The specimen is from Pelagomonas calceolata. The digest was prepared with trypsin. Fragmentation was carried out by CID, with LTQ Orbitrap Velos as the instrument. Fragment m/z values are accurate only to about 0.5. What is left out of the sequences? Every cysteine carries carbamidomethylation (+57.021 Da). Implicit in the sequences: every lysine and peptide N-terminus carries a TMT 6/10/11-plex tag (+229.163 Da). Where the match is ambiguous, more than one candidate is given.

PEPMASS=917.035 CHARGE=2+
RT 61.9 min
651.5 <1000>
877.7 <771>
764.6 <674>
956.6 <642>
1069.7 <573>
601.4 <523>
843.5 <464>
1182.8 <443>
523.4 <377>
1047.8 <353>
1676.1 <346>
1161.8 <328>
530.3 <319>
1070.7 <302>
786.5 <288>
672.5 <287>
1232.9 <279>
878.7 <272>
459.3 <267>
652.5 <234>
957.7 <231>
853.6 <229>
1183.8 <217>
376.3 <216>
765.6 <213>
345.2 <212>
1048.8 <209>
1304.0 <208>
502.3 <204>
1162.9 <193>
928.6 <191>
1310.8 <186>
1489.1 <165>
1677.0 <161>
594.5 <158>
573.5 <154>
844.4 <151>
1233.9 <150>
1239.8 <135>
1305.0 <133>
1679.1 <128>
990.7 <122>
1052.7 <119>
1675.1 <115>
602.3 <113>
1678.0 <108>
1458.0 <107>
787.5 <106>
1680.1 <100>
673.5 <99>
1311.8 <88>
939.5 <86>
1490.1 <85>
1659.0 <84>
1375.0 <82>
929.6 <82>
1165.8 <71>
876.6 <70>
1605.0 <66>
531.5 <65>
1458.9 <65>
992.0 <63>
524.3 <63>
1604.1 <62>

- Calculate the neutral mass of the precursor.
  1832.055 Da, found by subtracting 1.00728 from the m/z and multiplying the difference by 2.

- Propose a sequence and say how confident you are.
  {"DNAAANGIIIGAFK": "almost certain"}

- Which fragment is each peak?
  b1 = 345.2; y1 = 376.3; b2 = 459.3; a3 = 502.3; y2 = 523.4; y2 iso1 = 524.3; b3 = 530.3; b3 iso1 = 531.5; a4 = 573.5; y3 = 594.5; b4 = 601.4; b4 iso1 = 602.3; y4 = 651.5; y4 iso1 = 652.5; b5 = 672.5; b5 iso1 = 673.5; y5 = 764.6; y5 iso1 = 765.6; b6 = 786.5; b6 iso1 = 787.5; b7 = 843.5; b7 iso1 = 844.4; y6 = 877.7; y6 iso1 = 878.7; a8 = 928.6; b8-NH3 = 939.5; b8 = 956.6; b8 iso1 = 957.7; y7 = 990.7; y8 = 1047.8; y8 iso1 = 1048.8; b9-NH3 = 1052.7; b9 = 1069.7; b9 iso1 = 1070.7; y9 = 1161.8; y9 iso1 = 1162.9; b10-NH3 = 1165.8; b10 = 1182.8; b10 iso1 = 1183.8; y10 = 1232.9; y10 iso1 = 1233.9; b11 = 1239.8; y11 = 1304.0; y11 iso1 = 1305.0; b12 = 1310.8; b12 iso1 = 1311.8; y12 = 1375.0; b13 = 1458.0; b13 iso1 = 1458.9; y13 = 1489.1; y13 iso1 = 1490.1